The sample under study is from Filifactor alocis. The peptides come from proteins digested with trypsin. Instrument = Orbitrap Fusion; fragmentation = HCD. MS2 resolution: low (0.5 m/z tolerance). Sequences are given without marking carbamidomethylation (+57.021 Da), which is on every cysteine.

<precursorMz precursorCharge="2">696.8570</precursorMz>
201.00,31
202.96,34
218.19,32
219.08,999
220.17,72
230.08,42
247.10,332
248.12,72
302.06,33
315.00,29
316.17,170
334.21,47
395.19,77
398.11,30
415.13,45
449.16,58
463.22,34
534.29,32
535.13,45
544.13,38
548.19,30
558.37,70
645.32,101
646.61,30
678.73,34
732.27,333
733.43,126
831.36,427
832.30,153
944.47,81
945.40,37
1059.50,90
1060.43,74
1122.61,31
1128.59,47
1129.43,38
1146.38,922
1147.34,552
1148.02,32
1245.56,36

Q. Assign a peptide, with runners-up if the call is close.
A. FVSDIVSSYFTK [99%]

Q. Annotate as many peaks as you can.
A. 219.08 (a2), 1146.38 (y10), 1147.34 (y10 isotope), 831.36 (y7), 732.27 (y6), 247.10 (b2), 316.17 (b3-H2O), 832.30 (y7 isotope), 733.43 (y6 isotope), 645.32 (y5), 1059.50 (y9), 944.47 (y8), 395.19 (y3), 1060.43 (y9 isotope), 248.12 (y2), 558.37 (y4), 449.16 (b4), 334.21 (b3), 544.13 (b5-H2O), 945.40 (y8 isotope), 1245.56 (y11), 534.29 (a5)

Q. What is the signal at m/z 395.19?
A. You are looking at y3 at m/z 395.19, which corresponds to the last 3 residues (FTK), charge 1+.